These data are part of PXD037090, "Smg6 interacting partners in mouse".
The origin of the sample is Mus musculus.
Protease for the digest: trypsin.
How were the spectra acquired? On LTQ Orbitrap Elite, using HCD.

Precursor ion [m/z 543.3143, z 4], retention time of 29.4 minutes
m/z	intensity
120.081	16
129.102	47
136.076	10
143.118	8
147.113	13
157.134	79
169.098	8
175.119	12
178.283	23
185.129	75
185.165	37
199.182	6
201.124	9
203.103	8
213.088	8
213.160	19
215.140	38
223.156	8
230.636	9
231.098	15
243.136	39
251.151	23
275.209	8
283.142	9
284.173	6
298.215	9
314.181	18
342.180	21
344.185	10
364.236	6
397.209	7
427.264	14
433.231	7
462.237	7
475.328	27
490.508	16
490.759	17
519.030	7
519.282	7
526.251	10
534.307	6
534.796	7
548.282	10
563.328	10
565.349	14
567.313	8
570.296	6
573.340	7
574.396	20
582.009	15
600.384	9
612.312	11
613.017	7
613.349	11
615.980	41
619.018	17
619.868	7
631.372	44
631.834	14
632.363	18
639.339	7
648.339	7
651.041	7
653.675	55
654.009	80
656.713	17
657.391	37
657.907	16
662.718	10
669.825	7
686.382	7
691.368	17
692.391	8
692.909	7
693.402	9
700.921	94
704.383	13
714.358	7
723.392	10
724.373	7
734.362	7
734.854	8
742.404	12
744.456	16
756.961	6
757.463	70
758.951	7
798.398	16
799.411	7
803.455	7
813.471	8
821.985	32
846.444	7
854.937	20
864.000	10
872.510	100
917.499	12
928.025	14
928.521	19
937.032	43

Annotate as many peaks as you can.
y15++ (872.510), y12++ (700.921), a2 (157.134), b2 (185.129), y13++ (757.463), y1-H2O (129.102), y16++ (937.032), y14++ (821.985), y4 (475.328), y5 (574.396), y16-NH3++ (928.521), y15+++ (582.009), y16-H2O++ (928.025), b4 (427.264), y1 (147.113), b13++ (742.404), y15-NH3++ (864.000), y17+++ (662.718), LET internal (344.185), b3 (298.215), y10++ (600.384), y2 (275.209), y14-NH3++ (813.471), b6-H2O (639.339)

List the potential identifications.
IALETELSNIRNELVSLKK
Confidence: fairly confident, 90%

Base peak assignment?
The peak at m/z 872.510 is the ion y15++, which here means the last 15 residues (TELSNIRNELVSLKK), charge 2+.

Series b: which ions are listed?
b2, b3, b4 and b13.